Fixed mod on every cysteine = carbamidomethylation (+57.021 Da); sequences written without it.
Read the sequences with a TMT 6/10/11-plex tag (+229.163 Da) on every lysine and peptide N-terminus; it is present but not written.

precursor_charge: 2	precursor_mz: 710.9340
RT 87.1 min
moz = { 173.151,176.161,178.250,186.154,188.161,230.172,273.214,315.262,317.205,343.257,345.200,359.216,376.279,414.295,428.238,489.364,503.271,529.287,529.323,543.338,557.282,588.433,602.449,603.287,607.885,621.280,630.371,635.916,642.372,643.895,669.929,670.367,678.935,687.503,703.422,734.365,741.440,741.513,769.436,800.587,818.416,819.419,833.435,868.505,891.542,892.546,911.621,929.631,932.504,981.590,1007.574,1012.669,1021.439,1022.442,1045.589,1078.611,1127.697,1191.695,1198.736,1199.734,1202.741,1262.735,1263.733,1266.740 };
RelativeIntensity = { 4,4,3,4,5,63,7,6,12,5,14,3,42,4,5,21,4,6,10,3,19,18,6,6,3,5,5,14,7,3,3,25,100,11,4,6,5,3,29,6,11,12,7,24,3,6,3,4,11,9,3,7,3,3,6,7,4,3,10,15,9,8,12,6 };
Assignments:
- precursor-64^2, 678.935
- tag ion, 230.172
- y1, 376.279
- b5-64, 769.436
- b4-64, 670.367
- b6-64, 868.505
- y2, 489.364
- b3-64, 557.282
- y3, 588.433
- b1, 345.200
- a1, 317.205
- y4, 687.503
- b6, 932.504
- b7-64, 981.590
- b5, 833.435
- y7-64, 1012.669
- y5, 800.587
- b7, 1045.589
- b4, 734.365
- b3, 621.280
- b2-64, 428.238
- y6, 929.631
- y6-18, 911.621
Best match: DM[Oxidation]ELVVIK (almost certain, 99%)
Elemental formula: C58[13C]8H115N11[15N]2O18S
Monoisotopic mass: 1419.8413 Da
Precursor mass error: +8.6 ppm
Protein match: DNA topoisomerase 3 (topB, B8FZ29)
Protein positions: 72-79
Precursor neutral mass: 1419.853 Da

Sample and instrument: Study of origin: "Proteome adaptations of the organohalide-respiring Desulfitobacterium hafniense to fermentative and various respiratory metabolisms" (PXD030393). The analysed material came from Desulfitobacterium hafniense DCB-2. Recorded for this sample: strain: DCB-2; material: cells; extract: OFF-Gel peptide fraction; fraction: 01. Proteolysis: trypsin. The instrument in this experiment was Orbitrap Fusion Lumos; ions were fragmented by HCD.